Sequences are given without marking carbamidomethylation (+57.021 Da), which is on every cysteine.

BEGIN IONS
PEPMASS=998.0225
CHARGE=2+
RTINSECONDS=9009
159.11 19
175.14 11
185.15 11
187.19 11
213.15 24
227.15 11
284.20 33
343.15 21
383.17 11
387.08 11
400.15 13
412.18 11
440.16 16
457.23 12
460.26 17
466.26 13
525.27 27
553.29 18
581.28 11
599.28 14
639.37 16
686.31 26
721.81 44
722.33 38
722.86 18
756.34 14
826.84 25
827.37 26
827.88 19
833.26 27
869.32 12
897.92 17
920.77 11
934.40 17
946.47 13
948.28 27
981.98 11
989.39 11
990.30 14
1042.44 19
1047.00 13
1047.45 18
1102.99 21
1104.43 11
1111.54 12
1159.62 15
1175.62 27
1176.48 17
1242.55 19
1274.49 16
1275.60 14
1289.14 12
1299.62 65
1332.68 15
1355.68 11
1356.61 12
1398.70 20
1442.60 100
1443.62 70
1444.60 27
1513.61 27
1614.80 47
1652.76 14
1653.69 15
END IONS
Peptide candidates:
1. VGWPLPAVQVDFPEGIDR (prob. 0.99)
Mods: none
Elemental formula: C93H139N23O26
Calculated monoisotopic mass: 1994.0262 Da
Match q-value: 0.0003
From protein: DEAH (Asp-Glu-Ala-His) box polypeptide 37 (Dhx37, Q6NZL1)
Residues: 1036-1053
Organism: Mus musculus
Residues whose order the peaks leave open: V1-W3, P6-A7, Q9-V10, P13-E14, G15-D17
Annotation: y1 (175.14); y4 (460.26); y6 (686.31); y7 (833.26); y8 (948.28); y10 (1175.62); y11 (1274.49); y13 (1442.60); y13++ (721.81); y15 (1652.76); y15++ (826.84); b3 (343.15); b4 (440.16); b5 (553.29); a4 (412.18); a5 (525.27); y9 or b10 (1047.45); immonium W (159.11); y10 isotope (1176.48); y11 isotope (1275.60); y13 isotope (1443.62); y15 isotope (1653.69)

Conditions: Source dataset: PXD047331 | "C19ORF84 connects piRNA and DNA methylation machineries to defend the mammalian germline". The biological material was derived from Mus musculus. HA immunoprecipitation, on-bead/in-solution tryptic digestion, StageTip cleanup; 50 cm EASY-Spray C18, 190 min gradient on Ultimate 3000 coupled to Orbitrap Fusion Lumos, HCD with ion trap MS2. The protease here was trypsin. Instrument: Orbitrap Fusion Lumos (fragmentation by HCD). The fragment scans are low resolution (about ±0.5 m/z).